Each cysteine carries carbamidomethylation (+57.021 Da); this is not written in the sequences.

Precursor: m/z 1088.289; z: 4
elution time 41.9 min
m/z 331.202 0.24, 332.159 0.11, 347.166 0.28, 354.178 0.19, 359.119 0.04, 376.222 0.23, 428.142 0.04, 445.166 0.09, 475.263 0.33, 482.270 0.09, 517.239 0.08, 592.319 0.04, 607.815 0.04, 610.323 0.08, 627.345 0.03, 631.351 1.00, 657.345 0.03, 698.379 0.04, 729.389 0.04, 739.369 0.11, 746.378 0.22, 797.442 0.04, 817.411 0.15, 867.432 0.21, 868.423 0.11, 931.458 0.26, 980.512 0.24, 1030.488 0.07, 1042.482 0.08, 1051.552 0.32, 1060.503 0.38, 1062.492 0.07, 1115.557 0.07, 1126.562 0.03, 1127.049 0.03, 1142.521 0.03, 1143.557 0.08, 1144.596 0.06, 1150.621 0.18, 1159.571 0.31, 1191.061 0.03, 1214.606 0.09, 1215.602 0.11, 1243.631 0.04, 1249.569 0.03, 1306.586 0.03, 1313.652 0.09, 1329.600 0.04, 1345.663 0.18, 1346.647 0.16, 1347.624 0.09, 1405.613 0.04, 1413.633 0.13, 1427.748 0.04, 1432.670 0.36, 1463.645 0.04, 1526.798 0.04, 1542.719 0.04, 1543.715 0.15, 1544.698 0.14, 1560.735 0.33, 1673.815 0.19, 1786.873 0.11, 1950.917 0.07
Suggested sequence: VIYPAGQKQEQLAVTNNDENSTYLIQSWVENADGVKDGR (fairly high, 90%)
Bonds covered: 17 of 38
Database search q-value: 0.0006
Peak identities: 332.159 YPA internal | 347.166 y3 | 354.178 y10 3+ | 359.119 NDE internal | 376.222 b3 | 445.166 TNND internal | 475.263 y4 | 482.270 PAGQK internal | 631.351 y6 | 729.389 b7 | 746.378 y7 | 817.411 y8 | 931.458 y9 | 1042.482 y10-H2O | 1060.503 y10 | 1126.562 y20 2+ | 1159.571 y11 | 1191.061 y21 2+ | 1345.663 y12 | 1432.670 y13 | 1542.719 y14-H2O | 1543.715 y14-NH3 | 1560.735 y14 | 1673.815 y15 | 1786.873 y16

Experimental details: Proteins were cut into peptides with trypsin. The instrument used was Q Exactive.